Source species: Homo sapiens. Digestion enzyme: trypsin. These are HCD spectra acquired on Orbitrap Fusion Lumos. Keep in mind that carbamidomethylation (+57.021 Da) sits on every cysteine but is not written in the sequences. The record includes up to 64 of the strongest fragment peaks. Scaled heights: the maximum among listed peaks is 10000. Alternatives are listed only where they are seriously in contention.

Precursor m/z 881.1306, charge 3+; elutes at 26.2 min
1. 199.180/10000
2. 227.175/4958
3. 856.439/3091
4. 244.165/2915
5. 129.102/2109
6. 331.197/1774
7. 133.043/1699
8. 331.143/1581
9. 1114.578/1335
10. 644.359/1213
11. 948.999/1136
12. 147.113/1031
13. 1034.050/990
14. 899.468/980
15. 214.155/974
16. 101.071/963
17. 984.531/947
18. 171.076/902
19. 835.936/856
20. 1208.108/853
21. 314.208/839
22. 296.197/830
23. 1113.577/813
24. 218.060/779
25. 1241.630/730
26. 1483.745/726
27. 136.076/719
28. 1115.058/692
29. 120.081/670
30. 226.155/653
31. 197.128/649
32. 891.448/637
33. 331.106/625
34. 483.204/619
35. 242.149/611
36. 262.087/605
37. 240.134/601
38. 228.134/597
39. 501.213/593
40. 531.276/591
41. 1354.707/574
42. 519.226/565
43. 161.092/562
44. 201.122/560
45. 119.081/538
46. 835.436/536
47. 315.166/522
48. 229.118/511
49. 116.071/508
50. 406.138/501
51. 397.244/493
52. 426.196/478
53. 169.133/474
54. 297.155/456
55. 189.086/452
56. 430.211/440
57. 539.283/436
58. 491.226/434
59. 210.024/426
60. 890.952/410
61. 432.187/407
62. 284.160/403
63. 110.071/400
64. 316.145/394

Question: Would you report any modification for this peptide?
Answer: None.

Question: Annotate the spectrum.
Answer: {"147.113": "y1", "244.165": "y2", "331.197": "y3", "531.276": "y5", "644.359": "y6", "856.439": "y8", "984.531": "y9", "1113.577": "y10", "1241.630": "y11", "1354.707": "y12", "835.436": "y15 2+", "899.468": "y16 2+", "948.999": "y17 2+", "1034.050": "y19 2+", "1208.108": "y22 2+", "227.175": "b2", "314.208": "b3", "129.102": "y1-H2O", "226.155": "y2-H2O", "890.952": "y16-NH3 2+", "296.197": "b3-H2O", "397.244": "b4-H2O", "199.180": "a2", "161.092": "internal-ST-CO", "171.076": "internal-ST-H2O", "189.086": "internal-ST", "201.122": "internal-LS", "214.155": "internal-LQ-CO", "218.060": "internal-CG", "228.134": "internal-VQ", "229.118": "internal-VE", "242.149": "internal-LQ", "262.087": "internal-TC", "297.155": "internal-VQS-H2O", "315.166": "internal-VQS", "331.143": "internal-CGL", "406.138": "internal-STCG", "430.211": "internal-CGLV", "432.187": "internal-TCGL", "101.071": "immonium Q", "133.043": "immonium C(cam)", "835.936": "y15 2+ 13C", "891.448": "y16-NH3 2+ 13C"}

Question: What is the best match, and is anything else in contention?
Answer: LLSTCGLVQSVELQEKPDLAESPK - 99%

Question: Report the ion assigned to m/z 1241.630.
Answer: mz=1241.630; ion=y11; description=the last 11 residues (QEKPDLAESPK), charge 1+

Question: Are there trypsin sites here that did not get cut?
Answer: Zero.